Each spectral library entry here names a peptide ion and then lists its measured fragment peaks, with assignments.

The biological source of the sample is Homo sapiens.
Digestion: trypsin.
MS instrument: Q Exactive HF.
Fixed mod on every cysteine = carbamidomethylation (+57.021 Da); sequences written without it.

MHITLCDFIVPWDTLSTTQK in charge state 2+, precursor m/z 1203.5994
166.061, 40;
173.129, 74;
175.120, 43;
183.150, 39;
217.134, 44;
223.156, 53 <internal HI-CO>;
241.112, 92 <a2>;
251.150, 39 <internal HI>;
252.081, 170;
256.144, 41 <internal PW-CO>;
257.162, 48 <y2-H2O>;
258.146, 63 <y2-NH3>;
269.107, 999 <b2>;
276.066, 43 <internal CD>;
284.140, 69 <internal PW>;
342.182, 49;
376.220, 83 <y3>;
380.194, 45;
382.192, 517 <b3>;
399.166, 192 <internal PWD>;
423.134, 54 <internal CDF>;
439.235, 55;
465.228, 171 <b4-H2O>;
477.268, 99 <y4>;
482.204, 54;
483.240, 149 <b4>;
500.215, 82 <internal PWDT>;
536.219, 52 <internal LCDF>;
564.299, 187 <y5>;
578.314, 101 <b5-H2O>;
585.305, 39;
595.289, 51;
596.323, 83 <b5>;
605.286, 213;
613.296, 89 <internal PWDTL>;
637.267, 39;
661.262, 46;
677.388, 91 <y6>;
682.322, 42;
700.328, 67 <internal PWDTLS>;
756.353, 53 <b6>;
774.311, 45;
775.873, 181;
778.435, 141 <y7>;
824.398, 41;
824.896, 47;
871.381, 134 <b7>;
893.453, 84 <y8>;
990.456, 92 <a8>;
1018.451, 191 <b8>;
1103.537, 48 <a9>;
1112.509, 62;
1114.533, 40;
1131.536, 164 <b9>;
1158.576, 67 <y10-H2O>;
1176.591, 653 <y10>;
1209.565, 187;
1212.572, 43;
1230.604, 125 <b10>;
1275.665, 137 <y11>;
1453.674, 121;
1550.722, 52;
1647.783, 145;
2024.997, 39 <y17>
Probability: 99%

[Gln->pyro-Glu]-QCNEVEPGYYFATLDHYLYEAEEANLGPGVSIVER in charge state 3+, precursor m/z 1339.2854
290.151, 49;
295.105, 188;
297.156, 49;
304.162, 102 <y2>;
318.145, 89 <internal PGY>;
343.162, 114 <internal NEV>;
386.113, 430 <b3>;
401.184, 44;
403.230, 106 <y3>;
407.121, 56;
429.178, 41;
453.214, 75;
481.209, 67 <internal PGYY>;
487.162, 156 <a4>;
498.129, 98 <b4-NH3>;
515.113, 50;
515.156, 905 <b4>;
516.313, 52 <y4>;
517.155, 52;
551.192, 53;
568.219, 80;
569.205, 88;
592.241, 43;
603.346, 223 <y5>;
614.223, 142 <b5>;
628.281, 51 <internal PGYYF>;
699.313, 53 <internal PGYYFA>;
701.320, 41;
702.415, 53 <y6>;
743.272, 40 <b6>;
856.490, 544 <y8>;
896.489, 49 <y9-NH3>;
913.512, 999 <y9>;
1011.464, 42;
1026.593, 193 <y10>;
1028.474, 44;
1140.636, 245 <y11>;
1165.525, 95;
1211.674, 176 <y12>;
1328.589, 118;
1441.675, 106;
1469.744, 86 <y14>;
1540.806, 165 <y15>;
1541.790, 125;
1604.734, 96;
1628.778, 83 <y29-NH3++>;
1637.284, 119 <y29++>;
1669.838, 111 <y16>;
1709.842, 51;
1733.776, 82;
1804.805, 46;
1832.916, 158 <y17>;
1833.896, 130;
1863.831, 43;
1933.865, 64;
1945.976, 126 <y18>;
2062.898, 53;
2109.034, 68 <y19>;
2133.931, 55;
2183.911, 55 <b18>;
2246.096, 67 <y20>;
2248.069, 61;
2350.011, 44;
2361.113, 70 <y21>
Probability: 99%